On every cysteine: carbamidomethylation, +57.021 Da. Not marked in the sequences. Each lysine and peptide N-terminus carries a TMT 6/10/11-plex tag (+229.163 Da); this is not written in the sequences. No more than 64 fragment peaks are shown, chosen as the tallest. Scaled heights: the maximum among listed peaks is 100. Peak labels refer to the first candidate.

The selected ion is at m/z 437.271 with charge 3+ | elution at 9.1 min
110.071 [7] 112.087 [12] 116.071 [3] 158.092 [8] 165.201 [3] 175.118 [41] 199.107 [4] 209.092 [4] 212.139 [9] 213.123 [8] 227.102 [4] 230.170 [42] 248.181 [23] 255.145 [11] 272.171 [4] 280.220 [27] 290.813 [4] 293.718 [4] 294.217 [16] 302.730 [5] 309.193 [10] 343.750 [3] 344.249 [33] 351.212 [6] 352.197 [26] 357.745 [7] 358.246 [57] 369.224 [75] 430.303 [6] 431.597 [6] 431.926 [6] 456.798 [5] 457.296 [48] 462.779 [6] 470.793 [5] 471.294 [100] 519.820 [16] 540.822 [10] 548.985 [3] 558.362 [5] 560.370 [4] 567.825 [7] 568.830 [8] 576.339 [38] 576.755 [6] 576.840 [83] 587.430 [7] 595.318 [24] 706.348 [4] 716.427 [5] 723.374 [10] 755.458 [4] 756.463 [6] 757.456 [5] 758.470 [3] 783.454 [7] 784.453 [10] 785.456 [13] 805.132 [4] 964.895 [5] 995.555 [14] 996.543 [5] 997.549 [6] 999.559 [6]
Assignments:
ion	m/z
y1	175.12
y2	272.17
y3	369.22
y5	595.32
y6	723.37
b1	587.43
b1(2+)	294.22
b2(2+)	358.25
b4(2+)	471.29
b5(2+)	519.82
y1-17	158.09
y2-17	255.15
y3-18	351.21
y3-17	352.20
y6-17	706.35
b4-17(2+)	462.78
precursor-17(3+)	431.60
internal PE-28	199.11
internal PE-18	209.09
internal PE	227.10
immonium R-17	112.09
cleaved tag	230.17
Assignment: KQPEPPR
Assignment confidence: secure
Alternatives: -
Modifications: only the fixed ones | Chemical formula: C53[13C]8H102N14[15N]2O15 | Calculated mass: 1308.7920 Da | Precursor neutral mass: 1308.791 Da

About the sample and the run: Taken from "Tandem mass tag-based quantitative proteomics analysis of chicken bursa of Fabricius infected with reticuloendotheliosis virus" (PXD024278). The sample material stems from Gallus gallus. Conditions of this sample: strain: specific-pathogen-free chicken; material: bursa of Fabricius; fraction: 5. The protein sample was treated with trypsin for digestion. The fragmentation method was HCD, and the measurements were made on Q Exactive Plus.